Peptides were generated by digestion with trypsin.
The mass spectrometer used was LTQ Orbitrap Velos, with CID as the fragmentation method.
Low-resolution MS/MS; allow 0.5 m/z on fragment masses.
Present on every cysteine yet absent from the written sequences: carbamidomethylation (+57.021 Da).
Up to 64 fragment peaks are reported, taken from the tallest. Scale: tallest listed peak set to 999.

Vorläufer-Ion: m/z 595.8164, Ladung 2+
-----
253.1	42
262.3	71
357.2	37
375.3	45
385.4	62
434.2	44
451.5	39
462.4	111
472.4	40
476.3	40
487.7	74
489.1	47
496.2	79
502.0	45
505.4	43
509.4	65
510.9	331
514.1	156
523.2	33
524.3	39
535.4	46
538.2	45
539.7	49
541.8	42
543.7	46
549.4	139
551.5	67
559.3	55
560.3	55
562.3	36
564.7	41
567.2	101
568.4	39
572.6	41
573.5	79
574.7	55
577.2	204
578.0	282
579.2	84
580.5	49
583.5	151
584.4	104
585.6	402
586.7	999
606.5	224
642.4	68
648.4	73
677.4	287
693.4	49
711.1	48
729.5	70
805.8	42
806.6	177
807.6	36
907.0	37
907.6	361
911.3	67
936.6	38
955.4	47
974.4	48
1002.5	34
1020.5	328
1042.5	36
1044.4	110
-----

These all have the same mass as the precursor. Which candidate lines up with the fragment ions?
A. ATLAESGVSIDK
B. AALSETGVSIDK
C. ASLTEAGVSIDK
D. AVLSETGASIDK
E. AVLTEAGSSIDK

E, peptide AVLTEAGSSIDK.

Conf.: 0.99
Peaks accounted for:
m/z 262.3: y2+
m/z 375.3: y3+
m/z 462.4: y4+
m/z 549.4: y5+
m/z 606.5: y6+
m/z 677.4: y7+
m/z 806.6: y8+
m/z 907.6: y9+
m/z 1020.5: y10+
m/z 510.9: y10++
m/z 385.4: b4+
m/z 514.1: b5+
m/z 585.6: b6+
m/z 642.4: b7+
m/z 729.5: b8+
m/z 1044.4: b11+
m/z 1002.5: y10-H2O+
m/z 496.2: b5-H2O+
m/z 586.7: prec-H2O++
m/z 807.6: y8+ iso1